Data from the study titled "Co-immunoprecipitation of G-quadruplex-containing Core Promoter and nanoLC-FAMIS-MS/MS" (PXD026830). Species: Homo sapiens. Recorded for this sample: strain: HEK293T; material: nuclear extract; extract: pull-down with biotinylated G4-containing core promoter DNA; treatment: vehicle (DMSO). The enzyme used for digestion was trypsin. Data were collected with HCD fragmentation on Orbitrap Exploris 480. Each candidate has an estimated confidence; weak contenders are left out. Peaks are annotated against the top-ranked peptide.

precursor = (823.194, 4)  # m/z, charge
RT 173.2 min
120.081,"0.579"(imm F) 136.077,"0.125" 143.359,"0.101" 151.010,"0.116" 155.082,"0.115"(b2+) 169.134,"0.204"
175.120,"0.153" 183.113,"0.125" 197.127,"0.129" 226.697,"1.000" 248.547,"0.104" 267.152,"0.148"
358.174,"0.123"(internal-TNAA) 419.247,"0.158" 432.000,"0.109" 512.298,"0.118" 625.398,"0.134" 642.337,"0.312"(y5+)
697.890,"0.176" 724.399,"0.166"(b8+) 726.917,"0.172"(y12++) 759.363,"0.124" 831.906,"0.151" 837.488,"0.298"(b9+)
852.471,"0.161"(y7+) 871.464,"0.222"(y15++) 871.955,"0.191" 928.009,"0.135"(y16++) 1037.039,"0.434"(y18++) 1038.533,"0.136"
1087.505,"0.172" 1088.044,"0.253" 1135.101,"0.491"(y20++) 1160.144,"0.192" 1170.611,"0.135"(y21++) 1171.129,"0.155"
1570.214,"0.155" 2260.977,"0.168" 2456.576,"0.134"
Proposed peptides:
- GPVTNAAILLAPVSMLSSDFRPSLPLPHFNK (probable)
Modified residues: none; Molecular formula: C151H241N39O41S; Bonds covered: 11 of 30; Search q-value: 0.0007; From protein: WD repeat-containing protein 18 (WDR18, Q9BV38); Location: 311-341; Organism: Homo sapiens; Observed mass: 3288.747 Da; Order not fixed by the main ion series: G1-P2, V3-I8, P12-V13, S14-M15, S17-D19, F20-L24, P25-L26, P27-K31